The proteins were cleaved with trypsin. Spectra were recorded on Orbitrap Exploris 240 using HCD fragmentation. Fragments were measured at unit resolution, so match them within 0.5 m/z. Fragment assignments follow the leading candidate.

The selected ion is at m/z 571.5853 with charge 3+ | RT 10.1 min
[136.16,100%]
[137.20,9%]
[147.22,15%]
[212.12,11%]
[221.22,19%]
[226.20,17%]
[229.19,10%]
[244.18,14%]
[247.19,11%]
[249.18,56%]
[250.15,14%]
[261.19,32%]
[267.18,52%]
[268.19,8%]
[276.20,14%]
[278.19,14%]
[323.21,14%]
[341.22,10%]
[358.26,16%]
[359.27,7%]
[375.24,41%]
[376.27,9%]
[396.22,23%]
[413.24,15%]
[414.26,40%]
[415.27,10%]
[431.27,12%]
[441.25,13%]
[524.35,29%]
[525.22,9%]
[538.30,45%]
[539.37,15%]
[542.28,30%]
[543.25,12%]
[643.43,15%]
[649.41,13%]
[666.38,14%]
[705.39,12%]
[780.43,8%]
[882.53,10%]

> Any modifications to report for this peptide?
No, nothing to report.

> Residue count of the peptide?
Peptide length = 13 residues.

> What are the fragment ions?
  147.22 y_1 +K
  261.19 y_2 +N
  375.24 y_3 +N
  538.30 y_4 +Y
  666.38 y_5 +Q
  780.43 y_6 +N
  267.18 b_2 +EH
  414.26 b_3 +F
  542.28 b_4 +Q
  705.39 b_5 +Y
  244.18 y_2-NH3
  358.26 y_3-NH3
  249.18 b_2-H2O
  396.22 b_3-H2O
  524.35 b_8++ or b_4-H2O
  136.16 Y immonium
  376.27 y_3 iso1
  415.27 b_3 iso1
  539.37 y_4 iso1
  543.25 b_4 iso1

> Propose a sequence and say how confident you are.
EHFQYNNNQYNNK
Probability correct: 0.99

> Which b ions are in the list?
b2, b3, b4 and b5.

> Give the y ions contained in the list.
y1, y2, y3, y4, y5 and y6.

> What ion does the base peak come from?
Ion Y immonium is the peak at m/z 136.16: the immonium ion of tyrosine.

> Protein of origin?
Bee antiviral protein-1 (bap-1, A0A222LPT2), residues 492 to 504.